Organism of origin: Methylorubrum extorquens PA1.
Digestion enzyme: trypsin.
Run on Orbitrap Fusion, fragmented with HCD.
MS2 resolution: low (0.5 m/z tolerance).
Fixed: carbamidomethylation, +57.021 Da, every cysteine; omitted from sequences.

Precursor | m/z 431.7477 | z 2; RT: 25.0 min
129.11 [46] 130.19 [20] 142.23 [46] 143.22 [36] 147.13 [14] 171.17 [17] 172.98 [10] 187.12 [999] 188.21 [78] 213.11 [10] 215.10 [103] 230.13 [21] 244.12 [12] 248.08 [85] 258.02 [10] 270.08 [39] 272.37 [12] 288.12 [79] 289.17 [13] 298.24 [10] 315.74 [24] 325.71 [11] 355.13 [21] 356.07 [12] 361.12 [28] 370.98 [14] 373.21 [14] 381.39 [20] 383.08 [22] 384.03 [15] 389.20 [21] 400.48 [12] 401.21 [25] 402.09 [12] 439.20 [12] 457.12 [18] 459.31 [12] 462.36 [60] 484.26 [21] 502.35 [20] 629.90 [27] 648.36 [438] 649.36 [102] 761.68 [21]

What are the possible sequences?
TIGETLTK (0.99)

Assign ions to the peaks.
a2 at 187.12, y6 at 648.36, b2 at 215.10, y6 isotope at 649.36, y2 at 248.08, y4 at 462.36, y1-H2O at 129.11, y3 at 361.12, b4 at 401.21, b4-H2O at 383.08, y2-H2O at 230.13, b5-H2O at 484.26, y7++ at 381.39, b5 at 502.35

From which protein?
AraC family transcriptional regulator (BK022_01845, A0A1S1PA48), residues 131 to 138.

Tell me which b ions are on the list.
b2, b4 and b5.

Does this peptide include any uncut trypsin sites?
There are none.

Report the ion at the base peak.
You are looking at a2 at m/z 187.12, which corresponds to the first 2 residues (TI), charge 1+, minus CO.